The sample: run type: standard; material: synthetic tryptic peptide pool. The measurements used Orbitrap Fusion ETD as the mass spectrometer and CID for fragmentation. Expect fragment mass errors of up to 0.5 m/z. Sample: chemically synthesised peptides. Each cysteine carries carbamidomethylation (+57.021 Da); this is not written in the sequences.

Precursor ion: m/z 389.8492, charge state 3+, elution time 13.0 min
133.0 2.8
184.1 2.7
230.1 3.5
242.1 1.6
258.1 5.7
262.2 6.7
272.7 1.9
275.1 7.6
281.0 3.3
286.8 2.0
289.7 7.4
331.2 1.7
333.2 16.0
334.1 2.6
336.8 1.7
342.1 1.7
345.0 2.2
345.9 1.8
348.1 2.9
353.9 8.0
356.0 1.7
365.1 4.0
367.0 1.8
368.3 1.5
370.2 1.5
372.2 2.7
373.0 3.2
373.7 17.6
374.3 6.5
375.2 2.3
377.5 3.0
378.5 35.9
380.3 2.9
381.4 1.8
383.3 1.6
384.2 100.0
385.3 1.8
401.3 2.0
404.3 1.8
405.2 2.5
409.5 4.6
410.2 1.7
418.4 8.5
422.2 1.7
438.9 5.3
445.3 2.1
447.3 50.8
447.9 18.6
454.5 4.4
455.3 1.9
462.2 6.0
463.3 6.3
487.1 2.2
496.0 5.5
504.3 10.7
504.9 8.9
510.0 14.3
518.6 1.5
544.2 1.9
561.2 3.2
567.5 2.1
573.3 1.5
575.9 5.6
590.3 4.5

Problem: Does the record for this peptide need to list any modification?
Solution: No, there is none to report.

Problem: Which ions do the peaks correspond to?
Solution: [(133.0, "a1"), (258.1, "b2-NH3"), (262.2, "y2"), (275.1, "b2"), (289.7, "b4++"), (333.2, "y3"), (373.7, "y6++"), (384.2, "precursor-H2O+++"), (405.2, "b3-NH3"), (418.4, "b6++"), (447.3, "y7++"), (462.2, "y4"), (504.3, "y8++"), (590.3, "y5")]

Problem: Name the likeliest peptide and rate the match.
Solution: {"CNFRQEASR": "99%"}

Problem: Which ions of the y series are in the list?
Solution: y2, y3, y4, y5, y6, y7 and y8.

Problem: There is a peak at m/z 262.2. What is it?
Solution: The peak at m/z 262.2 comes from y2, that is, the last 2 residues (SR), charge 1+.

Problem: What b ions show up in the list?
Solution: b2, b4 and b6.

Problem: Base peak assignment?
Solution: What appears at m/z 384.2 is precursor-H2O+++, namely the whole peptide after loss of water.